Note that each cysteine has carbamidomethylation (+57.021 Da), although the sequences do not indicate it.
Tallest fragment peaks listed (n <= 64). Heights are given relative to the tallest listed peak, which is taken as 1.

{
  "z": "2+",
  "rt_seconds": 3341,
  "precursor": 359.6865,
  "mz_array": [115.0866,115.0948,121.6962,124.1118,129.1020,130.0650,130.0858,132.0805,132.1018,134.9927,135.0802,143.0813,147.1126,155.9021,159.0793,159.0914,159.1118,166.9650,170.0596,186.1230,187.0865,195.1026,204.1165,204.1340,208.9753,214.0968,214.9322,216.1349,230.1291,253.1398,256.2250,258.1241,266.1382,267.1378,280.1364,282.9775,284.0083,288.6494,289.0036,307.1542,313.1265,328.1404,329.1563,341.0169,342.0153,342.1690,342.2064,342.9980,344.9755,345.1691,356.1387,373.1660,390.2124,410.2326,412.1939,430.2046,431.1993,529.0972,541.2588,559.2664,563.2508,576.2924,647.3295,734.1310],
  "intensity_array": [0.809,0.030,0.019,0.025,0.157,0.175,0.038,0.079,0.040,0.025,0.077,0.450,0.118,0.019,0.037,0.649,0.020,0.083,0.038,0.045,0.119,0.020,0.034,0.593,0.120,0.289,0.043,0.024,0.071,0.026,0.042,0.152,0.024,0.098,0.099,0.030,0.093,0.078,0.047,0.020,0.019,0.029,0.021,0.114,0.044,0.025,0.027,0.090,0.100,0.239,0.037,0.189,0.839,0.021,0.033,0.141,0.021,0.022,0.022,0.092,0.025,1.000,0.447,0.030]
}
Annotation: y1 +K (147.1126), y2 +G (204.1340), y3 +W (390.2124), y4 +W (576.2924), y4 2+ (288.6494), y5 +A (647.3295), b2 +AA (143.0813), b3 +W (329.1563), y1-H2O (129.1020), y1-NH3 (130.0858), y2-H2O (186.1230), y4-NH3 (559.2664), y4-NH3 2+ (280.1364), a2 (115.0866), internal AW-CO (230.1291), internal AW (258.1241), internal WW-CO (345.1691), internal WW (373.1660), Imm-W (159.0914)
Proposed peptide: AAWWGK (98%)
Elemental formula: C36H47N9O7 | Bond coverage: 5 of 5 | Observed mass: 717.358 Da

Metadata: The sample was prepared from Homo sapiens. Enzymatic digestion was performed using trypsin. Frag. method: HCD.